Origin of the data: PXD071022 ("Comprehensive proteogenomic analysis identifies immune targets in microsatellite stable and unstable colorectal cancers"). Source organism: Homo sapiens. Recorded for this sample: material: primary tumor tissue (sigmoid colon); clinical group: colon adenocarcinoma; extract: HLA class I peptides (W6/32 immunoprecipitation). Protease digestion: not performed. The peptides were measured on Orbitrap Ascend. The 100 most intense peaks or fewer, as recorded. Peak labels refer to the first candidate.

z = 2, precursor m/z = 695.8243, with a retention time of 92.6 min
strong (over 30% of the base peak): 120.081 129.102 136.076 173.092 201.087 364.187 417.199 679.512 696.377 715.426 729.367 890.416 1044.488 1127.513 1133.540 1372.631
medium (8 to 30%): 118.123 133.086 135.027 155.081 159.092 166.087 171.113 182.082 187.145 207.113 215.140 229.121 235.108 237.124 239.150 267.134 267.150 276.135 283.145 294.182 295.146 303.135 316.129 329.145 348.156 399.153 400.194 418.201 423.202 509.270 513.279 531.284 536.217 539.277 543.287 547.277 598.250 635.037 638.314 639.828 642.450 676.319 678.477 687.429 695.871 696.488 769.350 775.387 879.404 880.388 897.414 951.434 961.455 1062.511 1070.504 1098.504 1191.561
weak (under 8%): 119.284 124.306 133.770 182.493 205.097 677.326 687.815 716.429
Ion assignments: 205.097: y1 +W, 547.277: y3 +WR, 676.319: y4 +E, 775.387: y5 +V, 890.416: y6 +D, 961.455: y7 +A, 1062.511: y8 +T, 1133.540: y9 +A, 329.145: b3 +QEA, 1044.488: y8-H2O, 598.250: b6-H2O, 159.092: immonium W, 677.326: y4 13C
Potential peptides:
1. QEATADVEWRW	0.99
Molecular formula: C62H87N17O20
Monoisotopic mass: 1389.6313 Da
Precursor error: +2.0 ppm
Cleavages seen: 8 of 10
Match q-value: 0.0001
From protein: U3 small nucleolar ribonucleoprotein protein IMP4 (IMP4, Q96G21)
Species: Homo sapiens
Neutral mass: 1389.634 Da